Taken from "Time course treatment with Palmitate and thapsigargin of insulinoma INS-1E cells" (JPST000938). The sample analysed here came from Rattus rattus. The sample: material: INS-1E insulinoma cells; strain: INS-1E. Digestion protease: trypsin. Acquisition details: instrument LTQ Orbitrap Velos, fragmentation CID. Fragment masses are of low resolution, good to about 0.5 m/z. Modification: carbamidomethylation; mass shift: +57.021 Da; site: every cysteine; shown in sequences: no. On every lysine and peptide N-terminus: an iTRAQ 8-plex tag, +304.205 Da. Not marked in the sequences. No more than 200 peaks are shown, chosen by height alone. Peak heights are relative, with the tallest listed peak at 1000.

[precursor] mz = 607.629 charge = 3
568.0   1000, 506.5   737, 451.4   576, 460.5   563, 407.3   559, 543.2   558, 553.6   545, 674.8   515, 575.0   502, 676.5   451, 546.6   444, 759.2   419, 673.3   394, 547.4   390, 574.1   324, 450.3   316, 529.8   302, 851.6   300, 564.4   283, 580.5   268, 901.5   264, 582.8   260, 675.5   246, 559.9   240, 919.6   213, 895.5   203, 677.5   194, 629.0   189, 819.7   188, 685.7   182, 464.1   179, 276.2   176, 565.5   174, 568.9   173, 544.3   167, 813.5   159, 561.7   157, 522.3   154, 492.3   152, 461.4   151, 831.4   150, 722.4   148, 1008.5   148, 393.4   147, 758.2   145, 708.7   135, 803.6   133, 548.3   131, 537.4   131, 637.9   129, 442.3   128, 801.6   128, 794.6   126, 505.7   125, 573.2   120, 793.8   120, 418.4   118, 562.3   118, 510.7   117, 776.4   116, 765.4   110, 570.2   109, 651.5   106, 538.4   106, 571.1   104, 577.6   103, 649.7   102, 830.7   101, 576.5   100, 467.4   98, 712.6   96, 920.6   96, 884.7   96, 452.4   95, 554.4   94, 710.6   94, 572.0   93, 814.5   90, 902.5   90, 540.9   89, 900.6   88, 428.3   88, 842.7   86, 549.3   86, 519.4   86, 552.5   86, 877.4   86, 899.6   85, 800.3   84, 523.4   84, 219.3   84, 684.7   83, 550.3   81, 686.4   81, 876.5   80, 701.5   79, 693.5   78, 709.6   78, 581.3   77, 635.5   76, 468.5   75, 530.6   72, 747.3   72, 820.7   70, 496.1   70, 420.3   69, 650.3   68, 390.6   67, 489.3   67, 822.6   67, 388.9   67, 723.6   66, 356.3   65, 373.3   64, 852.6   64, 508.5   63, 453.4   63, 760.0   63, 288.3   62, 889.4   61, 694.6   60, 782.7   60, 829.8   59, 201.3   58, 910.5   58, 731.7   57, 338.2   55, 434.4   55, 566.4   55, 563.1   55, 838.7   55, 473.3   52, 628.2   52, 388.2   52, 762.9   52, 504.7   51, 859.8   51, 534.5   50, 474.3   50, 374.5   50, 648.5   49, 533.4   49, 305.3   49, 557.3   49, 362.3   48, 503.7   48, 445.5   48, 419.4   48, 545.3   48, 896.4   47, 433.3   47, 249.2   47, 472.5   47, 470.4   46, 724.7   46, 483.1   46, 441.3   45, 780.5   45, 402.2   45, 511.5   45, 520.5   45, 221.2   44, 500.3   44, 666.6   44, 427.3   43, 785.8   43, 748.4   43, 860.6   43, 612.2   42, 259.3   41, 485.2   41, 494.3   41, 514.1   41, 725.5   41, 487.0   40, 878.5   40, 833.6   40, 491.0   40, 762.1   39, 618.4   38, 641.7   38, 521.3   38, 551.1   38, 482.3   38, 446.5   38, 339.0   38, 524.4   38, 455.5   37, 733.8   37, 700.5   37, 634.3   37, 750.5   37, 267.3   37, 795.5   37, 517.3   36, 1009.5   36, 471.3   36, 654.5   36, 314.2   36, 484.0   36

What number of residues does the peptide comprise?
Number of residues: 13.

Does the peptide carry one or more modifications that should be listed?
Yes, the following: oxidation on M8.

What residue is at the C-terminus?
The residue is threonine (T).

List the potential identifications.
1. LEEHLGRM[+15.9949]ENGDT: 0.99

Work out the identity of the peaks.
568.0: b12+++, 407.3: b4++, 676.5: b3, 547.4: b2, 529.8: b11+++, 851.6: b12++, 677.5: b3 13C, 813.5: b4, 492.3: b6++, 1008.5: y9, 708.7: b9++, 548.3: b2 13C, 637.9: y11++, 573.2: y10++, 418.4: b1, 765.4: b10++, 814.5: b4 13C, 519.4: a2, 1009.5: y9 13C

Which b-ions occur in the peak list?
b1, b2, b3, b4, b6, b9, b10, b11 and b12.